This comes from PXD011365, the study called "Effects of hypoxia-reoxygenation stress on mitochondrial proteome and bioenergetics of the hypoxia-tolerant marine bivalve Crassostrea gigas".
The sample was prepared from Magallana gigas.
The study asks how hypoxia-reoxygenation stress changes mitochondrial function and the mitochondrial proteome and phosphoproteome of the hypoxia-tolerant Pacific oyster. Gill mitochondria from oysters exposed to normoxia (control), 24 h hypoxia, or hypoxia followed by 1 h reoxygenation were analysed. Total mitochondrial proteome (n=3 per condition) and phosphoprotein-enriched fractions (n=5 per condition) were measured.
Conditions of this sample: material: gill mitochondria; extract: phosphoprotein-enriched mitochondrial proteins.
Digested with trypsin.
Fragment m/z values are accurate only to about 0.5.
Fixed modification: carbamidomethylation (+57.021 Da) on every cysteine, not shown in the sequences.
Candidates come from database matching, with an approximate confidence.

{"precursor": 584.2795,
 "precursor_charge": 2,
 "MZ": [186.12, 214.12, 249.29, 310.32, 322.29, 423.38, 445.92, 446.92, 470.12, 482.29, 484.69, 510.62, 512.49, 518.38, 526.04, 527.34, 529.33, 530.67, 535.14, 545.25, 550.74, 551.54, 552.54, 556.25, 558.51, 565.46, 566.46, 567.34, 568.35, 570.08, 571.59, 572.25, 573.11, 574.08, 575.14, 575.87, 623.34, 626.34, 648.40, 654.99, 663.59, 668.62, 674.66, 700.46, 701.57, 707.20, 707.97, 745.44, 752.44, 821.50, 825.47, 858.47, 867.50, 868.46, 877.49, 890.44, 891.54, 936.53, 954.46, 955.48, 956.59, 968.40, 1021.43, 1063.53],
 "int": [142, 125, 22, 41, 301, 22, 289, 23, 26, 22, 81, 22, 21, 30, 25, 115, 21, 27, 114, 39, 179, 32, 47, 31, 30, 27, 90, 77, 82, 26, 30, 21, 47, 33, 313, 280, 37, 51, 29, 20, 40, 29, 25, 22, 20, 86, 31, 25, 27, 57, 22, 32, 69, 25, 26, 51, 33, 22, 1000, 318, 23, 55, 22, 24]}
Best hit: NVSDEAEIYK, 0.99
PTMs: none | Formula: C50H78N12O20 | Theoretical neutral mass: 1166.5455 Da | Protein: Complex III assembly factor LYRM7 (A0A8W8LBQ1) | Taxon: Magallana gigas
Annotation: 954.46 y8+; 955.48 y8+ iso1; 575.14 precursor-H2O++; 186.12 a2+; 214.12 b2+; 527.34 b5-H2O+ or y9++; 867.50 y7+; 552.54 y4+; 310.32 y2+; 545.25 b5+; 623.34 y5+; 858.47 b8+; 752.44 y6+; 745.44 b7+; 868.46 y7+ iso1; 936.53 y8-H2O+; 1021.43 b9+; 423.38 y3+